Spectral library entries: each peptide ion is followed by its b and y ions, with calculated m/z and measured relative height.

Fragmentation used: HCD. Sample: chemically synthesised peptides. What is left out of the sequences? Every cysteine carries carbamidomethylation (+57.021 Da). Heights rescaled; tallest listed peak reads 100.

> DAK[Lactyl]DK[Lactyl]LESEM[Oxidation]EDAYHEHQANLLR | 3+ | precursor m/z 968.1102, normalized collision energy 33
175.12 = 71.9 [y1]
187.07 = 21.1 [b2]
387.19 = 100.0 [b3]
502.21 = 35.7 [b4]
676.35 = 17.5 [y11(2+)]
702.33 = 19.1 [b5]
714.43 = 40.0 [y6]
798.38 = 14.0 [y13(2+)]
851.48 = 71.1 [y7]
871.90 = 27.9 [y14(2+)]
979.94 = 46.0 [y16(2+)]
980.53 = 32.1 [y8]
1044.46 = 52.6 [y17(2+)]
1101.00 = 61.5 [y18(2+)]
1117.59 = 44.4 [y9]
1258.57 = 32.3 [y20(2+)]
1280.65 = 37.9 [y10]
1351.69 = 28.5 [y11]
1466.71 = 20.0 [y12]

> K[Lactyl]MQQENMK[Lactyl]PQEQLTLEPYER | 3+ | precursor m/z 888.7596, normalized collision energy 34
175.12 = 60.7 [y1]
332.16 = 18.3 [b2]
416.19 = 5.8 [b6(2+)]
454.23 = 8.6 [y7(2+)]
460.22 = 15.7 [b3]
564.28 = 100.0 [y4]
588.28 = 9.2 [b4]
693.32 = 37.9 [y5]
694.32 = 9.9 [b10(2+)]
717.32 = 12.5 [b5]
751.88 = 11.5 [y12(2+)]
806.40 = 41.8 [y6]
831.37 = 11.9 [b6]
907.45 = 90.1 [y7]
962.41 = 23.4 [b7]
1020.54 = 55.6 [y8]
1148.59 = 28.4 [y9]
1162.52 = 18.1 [b8]
1277.64 = 41.6 [y10]
1405.70 = 8.7 [y11]
1502.75 = 58.3 [y12]

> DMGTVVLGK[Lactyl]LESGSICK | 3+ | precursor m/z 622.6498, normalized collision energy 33
147.11 = 100.0 [y1]
247.07 = 99.4 [b2]
304.10 = 30.1 [b3]
405.14 = 39.7 [b4]
504.21 = 25.7 [b5]
564.28 = 48.7 [y5]
575.79 = 34.5 [y10(2+)]
603.28 = 56.5 [b6]
1150.58 = 36.0 [y10]

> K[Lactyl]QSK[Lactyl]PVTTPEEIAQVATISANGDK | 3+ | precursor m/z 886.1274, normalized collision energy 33
147.11 = 7.3 [y1]
262.14 = 3.5 [y2]
319.16 = 10.9 [y3]
329.18 = 30.4 [b2]
357.20 = 2.6 [b5(2+)]
406.73 = 2.4 [b6(2+)]
416.21 = 10.6 [b3]
433.20 = 21.7 [y4]
457.25 = 3.0 [b7(2+)]
504.24 = 22.2 [y5]
591.27 = 71.9 [y6]
616.33 = 36.3 [b4]
620.82 = 3.9 [b10(2+)]
685.35 = 6.9 [b11(2+)]
704.36 = 26.3 [y7]
713.38 = 2.5 [b5]
741.89 = 2.7 [b12(2+)]
777.41 = 7.6 [b13(2+)]
805.41 = 50.8 [y8]
812.45 = 23.2 [b6]
821.92 = 2.7 [y16(2+)]
876.44 = 100.0 [y9]
913.50 = 18.2 [b7]
975.51 = 47.7 [y10]
1014.55 = 50.2 [b8]
1103.57 = 30.7 [y11]
1174.61 = 38.9 [y12]
1240.64 = 5.7 [b10]
1287.69 = 7.5 [y13]
1369.68 = 17.6 [b11]
1416.73 = 3.2 [y14]
1482.77 = 2.8 [b12]
1553.81 = 2.9 [b13]
1642.83 = 6.7 [y16]

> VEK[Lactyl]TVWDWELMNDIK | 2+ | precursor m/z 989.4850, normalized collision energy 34
147.11 = 48.8 [y1]
229.12 = 39.2 [b2]
260.20 = 47.8 [y2]
375.22 = 17.8 [y3]
429.23 = 77.1 [b3]
489.27 = 56.2 [y4]
530.28 = 23.9 [b4]
620.31 = 60.7 [y5]
733.39 = 43.6 [y6]
862.43 = 35.8 [y7]
1048.51 = 67.3 [y8]
1163.54 = 69.4 [y9]
1349.62 = 100.0 [y10]
1448.69 = 31.5 [y11]
1549.74 = 25.9 [y12]

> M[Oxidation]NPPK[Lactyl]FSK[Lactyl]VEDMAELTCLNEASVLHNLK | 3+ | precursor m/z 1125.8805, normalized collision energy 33
147.11 = 52.1 [y1]
260.20 = 16.7 [y2]
262.09 = 100.0 [b2]
359.14 = 27.2 [b3]
374.24 = 40.0 [y3]
511.30 = 76.7 [y4]
624.38 = 54.3 [y5]
656.31 = 17.9 [b5]
803.38 = 23.1 [b6]
810.48 = 57.0 [y7]
881.52 = 53.6 [y8]
1010.56 = 29.7 [y9]
1090.52 = 21.5 [b8]
1124.61 = 97.0 [y10]
1237.69 = 47.9 [y11]